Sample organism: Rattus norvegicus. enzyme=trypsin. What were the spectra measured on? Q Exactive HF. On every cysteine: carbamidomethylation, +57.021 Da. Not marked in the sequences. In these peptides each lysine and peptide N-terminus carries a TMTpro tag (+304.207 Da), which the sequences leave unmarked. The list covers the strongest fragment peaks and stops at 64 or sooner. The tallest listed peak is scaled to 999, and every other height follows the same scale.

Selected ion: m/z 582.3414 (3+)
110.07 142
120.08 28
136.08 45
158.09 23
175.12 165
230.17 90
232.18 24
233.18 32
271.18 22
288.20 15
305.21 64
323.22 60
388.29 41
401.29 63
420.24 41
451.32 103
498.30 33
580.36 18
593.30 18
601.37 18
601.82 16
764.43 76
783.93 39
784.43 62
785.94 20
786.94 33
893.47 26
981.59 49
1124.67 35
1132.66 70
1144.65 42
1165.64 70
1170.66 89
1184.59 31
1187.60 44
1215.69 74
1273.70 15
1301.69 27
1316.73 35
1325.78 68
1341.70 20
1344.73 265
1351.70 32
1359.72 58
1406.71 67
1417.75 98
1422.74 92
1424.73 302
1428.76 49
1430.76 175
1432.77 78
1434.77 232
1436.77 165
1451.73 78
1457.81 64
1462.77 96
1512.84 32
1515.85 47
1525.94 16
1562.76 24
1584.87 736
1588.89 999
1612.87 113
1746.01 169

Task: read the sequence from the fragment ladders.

Precursor (3+) at m/z 582.3414: neutral mass 1744.002 Da.

y series, read from the C-terminus, starting from water plus a proton (19.018):
y1 175.12: +156.10 = R
y2 288.20: +113.08 = L/I
y3 401.29: +113.09 = L/I
y5 601.37: +200.08 = a gap (could be A + E, in either order)
y6 764.43: +163.06 = Y
y7 893.47: +129.04 = E
y8 1325.78: +432.31 = K(+304.21)
Step from the final y ion to the whole peptide (MH+): 419.23 = D with the terminal +304.21

From the N-terminus, the b series, with one proton (1.007) as its origin:
b1 420.24: +419.23 = D with the terminal +304.21
b3 981.59: +561.35 = a gap (could be E + K(+304.21), in either order)
b4 1144.65: +163.06 = Y
b5 1215.69: +71.04 = A
b6 1344.73: +129.04 = E
b7 1457.81: +113.08 = L/I
Subtracting water and the last b ion from MH+: 269.19 = a gap (could be L/I + R, in either order)

The sequence assigned to this spectrum is DKEYAEIIR, and its computed mass is 1744.002 Da. The ladders do not distinguish L from I.

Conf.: 99%
Fragment matches:
* 136.08 = imm. Y
* 158.09 = y1-NH3
* 175.12 = y1
* 271.18 = y2-NH3
* 288.20 = y2
* 305.21 = intact tag
* 401.29 = y3
* 420.24 = b1
* 601.37 = y5
* 764.43 = y6
* 893.47 = y7
* 981.59 = b3
* 1144.65 = b4
* 1215.69 = b5
* 1316.73 = a6
* 1325.78 = y8
* 1344.73 = b6
* 1457.81 = b7